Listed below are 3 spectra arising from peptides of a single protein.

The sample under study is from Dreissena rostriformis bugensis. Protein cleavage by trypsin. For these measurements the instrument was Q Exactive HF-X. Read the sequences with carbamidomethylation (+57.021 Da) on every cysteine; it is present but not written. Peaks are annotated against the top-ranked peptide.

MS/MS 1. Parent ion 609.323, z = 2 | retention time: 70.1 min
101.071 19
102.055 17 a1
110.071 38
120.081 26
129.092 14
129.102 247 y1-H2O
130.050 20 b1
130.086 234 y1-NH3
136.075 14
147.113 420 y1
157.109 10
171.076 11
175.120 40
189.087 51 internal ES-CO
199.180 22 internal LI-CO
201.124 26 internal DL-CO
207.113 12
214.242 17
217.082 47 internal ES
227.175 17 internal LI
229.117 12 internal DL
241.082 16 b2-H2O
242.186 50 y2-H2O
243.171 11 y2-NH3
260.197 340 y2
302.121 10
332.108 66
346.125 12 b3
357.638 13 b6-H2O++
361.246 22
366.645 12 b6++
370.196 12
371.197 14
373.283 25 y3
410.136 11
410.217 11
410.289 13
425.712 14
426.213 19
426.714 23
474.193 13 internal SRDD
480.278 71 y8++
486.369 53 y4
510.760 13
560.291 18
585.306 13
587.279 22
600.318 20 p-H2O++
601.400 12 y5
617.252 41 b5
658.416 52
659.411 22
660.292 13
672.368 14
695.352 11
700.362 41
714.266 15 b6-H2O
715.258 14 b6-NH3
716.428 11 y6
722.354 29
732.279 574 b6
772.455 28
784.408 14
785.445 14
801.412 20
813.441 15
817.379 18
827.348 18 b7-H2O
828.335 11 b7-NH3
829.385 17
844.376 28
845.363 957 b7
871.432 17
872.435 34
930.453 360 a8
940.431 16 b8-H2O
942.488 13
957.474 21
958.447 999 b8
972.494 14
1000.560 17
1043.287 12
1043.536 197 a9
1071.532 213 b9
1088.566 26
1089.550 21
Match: [+42.0106]-SESRDDLIIK
Est. probability: 99%

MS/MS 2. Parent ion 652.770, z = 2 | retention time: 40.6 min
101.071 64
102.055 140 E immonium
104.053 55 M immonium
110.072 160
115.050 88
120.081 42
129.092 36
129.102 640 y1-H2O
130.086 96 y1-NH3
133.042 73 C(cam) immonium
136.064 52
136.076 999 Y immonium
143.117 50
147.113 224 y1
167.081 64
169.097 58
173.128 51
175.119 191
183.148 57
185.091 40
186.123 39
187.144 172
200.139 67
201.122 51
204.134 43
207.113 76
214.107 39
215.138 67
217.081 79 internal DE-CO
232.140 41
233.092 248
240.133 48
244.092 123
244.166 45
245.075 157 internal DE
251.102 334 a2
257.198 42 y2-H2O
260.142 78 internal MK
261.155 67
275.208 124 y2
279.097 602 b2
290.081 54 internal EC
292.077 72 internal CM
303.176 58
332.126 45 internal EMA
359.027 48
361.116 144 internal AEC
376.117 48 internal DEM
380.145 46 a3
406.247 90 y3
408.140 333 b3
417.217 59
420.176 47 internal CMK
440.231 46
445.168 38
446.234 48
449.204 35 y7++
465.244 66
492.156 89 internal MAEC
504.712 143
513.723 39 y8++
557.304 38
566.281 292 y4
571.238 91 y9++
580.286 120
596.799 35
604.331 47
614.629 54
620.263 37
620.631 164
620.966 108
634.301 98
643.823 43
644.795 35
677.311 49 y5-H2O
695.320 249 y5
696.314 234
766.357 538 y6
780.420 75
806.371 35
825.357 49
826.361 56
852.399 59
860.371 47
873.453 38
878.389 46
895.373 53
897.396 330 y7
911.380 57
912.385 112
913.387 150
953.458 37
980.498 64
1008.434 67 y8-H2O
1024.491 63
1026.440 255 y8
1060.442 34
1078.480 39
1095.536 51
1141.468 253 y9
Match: YDEMAECMKK
Est. probability: 99%
Looks chimeric with: GGEM[+15.9949]SEDYNGAR, charge 2, m/z 651.26; its peaks: b2 at 115.050 | y1 at 175.119 | b3 at 244.092 | y3 at 303.176 | y5 at 580.286 | y8 at 911.380

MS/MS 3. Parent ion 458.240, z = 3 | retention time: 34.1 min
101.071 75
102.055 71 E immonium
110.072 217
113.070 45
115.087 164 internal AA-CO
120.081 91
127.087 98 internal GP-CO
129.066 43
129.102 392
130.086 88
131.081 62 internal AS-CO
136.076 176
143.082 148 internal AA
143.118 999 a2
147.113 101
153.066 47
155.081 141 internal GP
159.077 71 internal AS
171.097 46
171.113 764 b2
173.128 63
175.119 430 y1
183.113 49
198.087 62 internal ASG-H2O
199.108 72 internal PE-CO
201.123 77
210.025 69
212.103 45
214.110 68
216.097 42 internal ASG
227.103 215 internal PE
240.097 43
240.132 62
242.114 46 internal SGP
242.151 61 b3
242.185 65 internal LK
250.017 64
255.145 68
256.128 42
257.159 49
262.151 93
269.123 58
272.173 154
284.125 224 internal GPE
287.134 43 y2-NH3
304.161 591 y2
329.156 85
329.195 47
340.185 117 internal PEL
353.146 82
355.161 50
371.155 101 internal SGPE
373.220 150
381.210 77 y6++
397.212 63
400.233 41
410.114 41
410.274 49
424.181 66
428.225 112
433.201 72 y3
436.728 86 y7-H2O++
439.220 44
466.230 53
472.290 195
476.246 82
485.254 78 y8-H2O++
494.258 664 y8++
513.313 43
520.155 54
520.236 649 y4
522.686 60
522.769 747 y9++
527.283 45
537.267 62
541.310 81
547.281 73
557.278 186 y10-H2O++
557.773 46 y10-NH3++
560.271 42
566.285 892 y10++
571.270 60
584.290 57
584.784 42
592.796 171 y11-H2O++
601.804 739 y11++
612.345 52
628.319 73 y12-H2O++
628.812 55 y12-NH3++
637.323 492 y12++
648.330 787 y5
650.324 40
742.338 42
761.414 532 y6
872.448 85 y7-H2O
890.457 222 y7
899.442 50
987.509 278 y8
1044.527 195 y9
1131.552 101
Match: VAASGPELKSEER
Est. probability: 99%

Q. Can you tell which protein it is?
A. 14-3-3 domain-containing protein (DPMN_062437, A0A9D4C8W1, Dreissena polymorpha).

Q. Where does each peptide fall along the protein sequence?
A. SESRDDLIIK (2-11), YDEMAECMKK (21-30), VAASGPELKSEER (31-43).

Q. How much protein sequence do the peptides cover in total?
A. In residues: 33 of 237, or 14%.